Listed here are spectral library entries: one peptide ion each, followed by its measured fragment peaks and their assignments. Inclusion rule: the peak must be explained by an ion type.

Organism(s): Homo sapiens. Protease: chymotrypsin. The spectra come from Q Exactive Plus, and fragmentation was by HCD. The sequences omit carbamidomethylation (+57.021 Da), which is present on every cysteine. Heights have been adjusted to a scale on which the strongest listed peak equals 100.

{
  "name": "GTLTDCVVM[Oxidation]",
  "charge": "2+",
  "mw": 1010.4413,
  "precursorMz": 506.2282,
  "mzs": [102.055,131.081,133.043,141.066,159.076,166.053,171.149,187.144,199.144,201.123,215.139,217.081,232.111,254.150,260.105,265.121,272.160,276.065,330.164,355.199,359.175,364.190,373.206,375.133,377.113,470.226,474.200,476.179,490.195,524.216,575.248,630.254,676.296,729.318,828.399],
  "intensities": [4,9,3,5,9,100,2,4,2,6,5,2,5,15,7,38,3,6,2,3,3,4,3,9,6,3,2,8,2,2,5,4,2,5,2],
  "ann": ["y1-CH4SO","a2","immonium C(cam)","b2-H2O","b2","y1","int. VV-CO","int. TL-CO","int. VV","y2-CH4SO","int. TL","int. TD","int. CV-CO","b3-H2O","int. CV","y2","b3","int. DC","int. LTD","b4-H2O","int. CVV","y3","b4","int. DCV","int. TDC","b5-H2O","int. DCVV","int. TDCV","int. LTDC","y4","y5-CH4SO","b6-H2O","y6-CH4SO","b7-H2O","b8-H2O"]
}
Confidence: near certain, 99%

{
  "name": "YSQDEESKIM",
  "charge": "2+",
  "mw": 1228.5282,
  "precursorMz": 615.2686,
  "mzs": [101.071,102.055,104.053,136.076,150.058,223.107,251.101,263.142,361.151,391.238,478.272,481.219,607.312,834.348,851.375,962.408,1066.465],
  "intensities": [22,9,7,100,22,23,13,11,4,6,8,11,5,4,9,7,7],
  "ann": ["immonium Q","immonium E","immonium M","immonium Y","y1","a2","b2","y2","b3-H2O","y3","y4","y8-H2O^2+","y5","y7-NH3","y7","y8-NH3","y9"]
}
Confidence: near certain, 99%

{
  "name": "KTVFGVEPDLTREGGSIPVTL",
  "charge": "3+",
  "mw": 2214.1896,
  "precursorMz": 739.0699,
  "mzs": [120.081,132.102,169.133,173.129,197.128,201.123,215.139,230.150,233.149,280.165,298.176,314.207,329.217,411.259,429.270,433.206,458.274,476.286,533.311,614.364,632.377,743.412,761.416,828.419,837.426,884.964,893.969,942.496,973.499,983.018,992.029,1033.554,1042.555,1655.834],
  "intensities": [3,25,39,3,39,8,14,3,100,10,34,2,5,15,37,3,2,6,3,3,11,3,14,20,41,24,81,11,3,3,29,5,4,3],
  "ann": ["immonium F","y1","int. PV-CO","int. TV-CO","int. PV","int. TV","y2-H2O","b2","y2","int. SIP-H2O","int. SIP","y3-H2O","b3","y4-H2O","y4","int. FGVE","b4-H2O","b4","b5","b6-H2O","b6","b7-H2O","b7","b16-H2O^2+","b16^2+","b17-H2O^2+","b17^2+","b18^2+","b9","b19-H2O^2+","b19^2+","b20-H2O^2+","b20^2+","b16-H2O"]
}
Confidence: near certain, 99%

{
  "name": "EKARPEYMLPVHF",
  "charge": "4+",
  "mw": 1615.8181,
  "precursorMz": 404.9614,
  "mzs": [104.053,110.072,120.081,136.075,166.086,237.135,250.136,285.134,303.145,334.186,347.189,402.211,428.719,437.719,494.236,499.268,503.239,693.367,711.367,856.420,874.440],
  "intensities": [49,73,32,34,9,11,29,17,100,22,11,12,58,16,17,56,17,20,14,9,36],
  "ann": ["immonium M","immonium H","immonium F","immonium Y","y1","int. VH","y4^2+","y2-H2O","y2","int. PVH","b6-H2O^2+","y3","b7-H2O^2+","b7^2+","b8-H2O^2+","y4","b8^2+","b6-H2O","b6","b7-H2O","b7"]
}
Confidence: near certain, 99%

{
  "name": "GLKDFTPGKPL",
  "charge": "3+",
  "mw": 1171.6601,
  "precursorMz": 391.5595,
  "mzs": [120.081,132.102,143.118,171.112,229.154,256.165,283.176,357.249,396.224,414.271,464.249,511.323,533.305,561.302],
  "intensities": [68,8,60,14,95,76,100,8,9,11,17,71,10,34],
  "ann": ["immonium F","y1","a2","b2","y2","y5^2+","int. PGK","y3","b4-H2O","y4","b9-NH3^2+","y5","a5","b5"]
}
Confidence: near certain, 99%

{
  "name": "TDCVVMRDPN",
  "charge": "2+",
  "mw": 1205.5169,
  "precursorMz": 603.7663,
  "mzs": [133.043,189.086,213.087,217.082,230.113,377.110,484.212,501.235,632.280,714.330,731.346,830.412,977.412,990.456],
  "intensities": [62,26,18,28,34,33,30,27,57,22,100,40,19,25],
  "ann": ["immonium C(cam)","a2","y2-NH3","b2","y2","b3","y4-NH3","y4","y5","y6-NH3","y6","y7","b8","y8"]
}
Confidence: near certain, 99%